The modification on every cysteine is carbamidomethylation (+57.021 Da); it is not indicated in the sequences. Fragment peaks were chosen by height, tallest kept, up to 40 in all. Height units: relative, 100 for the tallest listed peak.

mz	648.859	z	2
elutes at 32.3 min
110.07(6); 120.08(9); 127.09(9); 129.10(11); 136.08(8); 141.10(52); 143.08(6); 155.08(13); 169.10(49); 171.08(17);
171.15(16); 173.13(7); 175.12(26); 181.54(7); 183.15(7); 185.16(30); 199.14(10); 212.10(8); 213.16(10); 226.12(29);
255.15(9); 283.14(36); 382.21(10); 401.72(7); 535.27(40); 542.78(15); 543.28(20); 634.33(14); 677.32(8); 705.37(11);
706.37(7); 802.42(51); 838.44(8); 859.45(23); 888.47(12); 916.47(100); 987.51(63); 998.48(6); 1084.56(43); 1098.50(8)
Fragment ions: {"internal GP-CO": 127.09, "internal PA-CO": 141.10, "internal GP": 155.08, "internal PA": 169.10, "y1": 175.12, "a2": 185.16, "internal GGP": 212.10, "b2": 213.16, "internal PAG": 226.12, "internal PAGG": 283.14, "y7++": 401.72, "y4": 535.27, "y11++": 542.78, "y5": 634.33, "y6": 705.37, "y7": 802.42, "y8": 859.45, "y9": 916.47, "y10": 987.51, "y11": 1084.56}
Likeliest peptide: VLPAGGPAVTCVR, probability 99%
Modified residues: only the fixed ones; Formula: C56H97N17O16S; Bond coverage: 9 of 12; Protein: Inhibitor of carbonic anhydrase (Inhca, Q9DBD0); Position in protein: 48-60; Measured neutral mass: 1295.703 Da

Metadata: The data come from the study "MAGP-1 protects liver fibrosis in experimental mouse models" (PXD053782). Sample source (organism): Mus musculus. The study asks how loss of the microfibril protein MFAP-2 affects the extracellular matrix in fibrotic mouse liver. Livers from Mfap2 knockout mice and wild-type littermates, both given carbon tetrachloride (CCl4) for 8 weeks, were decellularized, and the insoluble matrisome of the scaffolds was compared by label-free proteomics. Recorded for this sample: material: liver extracellular matrix scaffold; genotype: wild type (Mfap2+/+ littermate); treatment: carbon tetrachloride (CCl4) injection; time: 8 weeks of CCl4; extract: decellularized insoluble matrix, in-solution digest. The peptides result from digestion with trypsin. Note that the data were acquired on LTQ Orbitrap Elite with HCD fragmentation.